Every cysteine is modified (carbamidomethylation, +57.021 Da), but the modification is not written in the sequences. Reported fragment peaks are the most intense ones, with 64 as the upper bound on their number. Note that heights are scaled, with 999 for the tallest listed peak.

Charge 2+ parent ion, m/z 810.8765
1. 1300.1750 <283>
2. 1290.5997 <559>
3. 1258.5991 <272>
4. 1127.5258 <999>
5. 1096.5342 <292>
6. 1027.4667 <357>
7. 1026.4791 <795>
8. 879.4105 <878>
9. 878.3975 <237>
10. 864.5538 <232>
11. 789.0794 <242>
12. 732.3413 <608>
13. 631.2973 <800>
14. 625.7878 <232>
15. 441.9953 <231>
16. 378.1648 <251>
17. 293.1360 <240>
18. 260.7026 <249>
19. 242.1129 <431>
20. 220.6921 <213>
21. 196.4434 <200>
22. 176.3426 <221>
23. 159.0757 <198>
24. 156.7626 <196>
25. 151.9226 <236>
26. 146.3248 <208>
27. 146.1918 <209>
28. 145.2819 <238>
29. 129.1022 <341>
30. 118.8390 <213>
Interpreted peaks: y5 = 631.30 | y6 +T = 732.34 | y7 +F = 879.41 | y8 +F = 1026.48 | y9 +T = 1127.53 | y10 +Y = 1290.60 | b2 +TG = 159.08 | b3-18 = 242.11
Call: TGTAYTFFTPNNMR
Conf.: near certain
Chemical formula: C72H105N19O22S
Calculated monoisotopic mass: 1619.7402 Da
Source protein: RNA helicase (DDX5, A0A671TY49)
Location: 457-470
Species: Sparus aurata

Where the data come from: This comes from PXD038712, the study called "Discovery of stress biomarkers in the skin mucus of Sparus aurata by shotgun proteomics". Sample origin: Sparus aurata. Experimental condition: material: skin mucus; treatment: hypoxia. Protease: trypsin. Data acquired on Q Exactive.